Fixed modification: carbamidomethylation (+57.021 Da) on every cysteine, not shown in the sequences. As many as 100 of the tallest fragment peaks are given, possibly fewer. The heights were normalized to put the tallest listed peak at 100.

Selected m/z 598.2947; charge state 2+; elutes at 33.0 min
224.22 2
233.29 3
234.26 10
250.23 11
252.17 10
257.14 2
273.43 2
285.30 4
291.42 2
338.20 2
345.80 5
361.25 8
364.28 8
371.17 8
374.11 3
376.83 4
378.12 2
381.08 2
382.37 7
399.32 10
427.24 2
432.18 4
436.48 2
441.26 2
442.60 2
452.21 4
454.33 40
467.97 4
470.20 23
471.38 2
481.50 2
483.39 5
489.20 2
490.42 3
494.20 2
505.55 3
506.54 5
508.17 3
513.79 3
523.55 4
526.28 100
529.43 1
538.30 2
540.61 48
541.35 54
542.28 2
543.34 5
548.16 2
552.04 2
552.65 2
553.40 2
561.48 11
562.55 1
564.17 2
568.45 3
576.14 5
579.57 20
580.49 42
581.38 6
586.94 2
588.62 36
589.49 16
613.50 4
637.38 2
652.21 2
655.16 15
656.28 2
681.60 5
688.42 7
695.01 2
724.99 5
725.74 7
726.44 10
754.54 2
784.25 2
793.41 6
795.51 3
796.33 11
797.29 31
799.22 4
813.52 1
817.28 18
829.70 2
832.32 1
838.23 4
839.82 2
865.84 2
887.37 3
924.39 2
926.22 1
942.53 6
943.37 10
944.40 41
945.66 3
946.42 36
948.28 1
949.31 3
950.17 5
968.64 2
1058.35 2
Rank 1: GGHFAAFEEPK[+6.0201]
Assignment confidence: secure, 99%
PTMs: a heavy SILAC label on K11 | Explained intensity: 36% | Bonds covered: 7 of 10 | Source protein: Epoxide hydrolase 1 (Ephx1, Q9D379) | Protein positions: 429-439 | Taxon: Mus musculus
Ion assignments:
  541.35 b6 or y9^2
  944.40 y8
  946.42 b9
  797.29 y7
  470.20 b5
  817.28 b8
  655.16 y5
  250.23 y2
  726.44 y6
  399.32 b4 or y7^2
  234.26 b3-H2O
  252.17 b3
  361.25 y3-H2O
  371.17 a4
  688.42 b7
  452.21 b5-H2O
  508.17 y4
  656.28 y5+i
  471.38 b5+i

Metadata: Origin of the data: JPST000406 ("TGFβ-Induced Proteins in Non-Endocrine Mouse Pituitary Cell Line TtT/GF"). The biological source of the sample is Mus musculus. enzyme=trypsin. The measurements were made on LTQ Orbitrap. Low-resolution MS/MS; allow 0.5 m/z on fragment masses.